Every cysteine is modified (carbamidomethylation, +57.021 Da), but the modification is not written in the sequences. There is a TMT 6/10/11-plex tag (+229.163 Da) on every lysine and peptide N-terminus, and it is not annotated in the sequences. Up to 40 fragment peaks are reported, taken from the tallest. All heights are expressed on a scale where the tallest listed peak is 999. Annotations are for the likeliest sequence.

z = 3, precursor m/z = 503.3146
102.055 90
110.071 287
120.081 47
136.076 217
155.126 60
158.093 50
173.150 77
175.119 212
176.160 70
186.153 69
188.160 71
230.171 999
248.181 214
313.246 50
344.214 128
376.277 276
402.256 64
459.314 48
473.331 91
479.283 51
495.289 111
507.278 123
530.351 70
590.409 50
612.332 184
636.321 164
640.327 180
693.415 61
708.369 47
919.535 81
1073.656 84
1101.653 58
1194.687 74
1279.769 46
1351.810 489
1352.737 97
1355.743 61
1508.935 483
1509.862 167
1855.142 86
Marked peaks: 376.277: y1 +K, 590.409: y3 +TL, 402.256: b3++ +SEK, 344.214: y4-H2O++, 102.055: Imm-E, 230.171: tag ion
Hits:
  SEKDTLK (prob. 90%)
Mods: only the fixed ones
Molecular formula: C58[13C]12H121N12[15N]3O20
Monoisotopic mass: 1506.9226 Da
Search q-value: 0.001
Protein match: ATP-binding cassette sub-family F member 3 (ABCF3, Q9NUQ8)

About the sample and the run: Sample species: Homo sapiens. Human iPSC-derived alveolar epithelial type 2 cells (iAEC2s) engineered with a doxycycline-inducible oncogenic KRAS G12D cassette were used to model the earliest events of lung adenocarcinoma initiation. Dox-exposed and vehicle-exposed cells were compared by TMT-labelled deep proteomics and phosphoproteomics; all eight samples were pooled in one TMT set, so every run holds both conditions. Experimental condition: strain: iPSC line with NKX2-1 GFP and SFTPC tdTomato reporters; material: iPSC-derived alveolar epithelial type 2 cells; genotype: doxycycline-inducible KRAS G12D in AAVS1; extract: whole proteome; tmt mix: doxycycline vs vehicle. Digestion: trypsin. Tandem mass spectra were obtained on Q Exactive HF-X. Where isotope peaks gave a fragment's charge, it was converted to its singly charged m/z.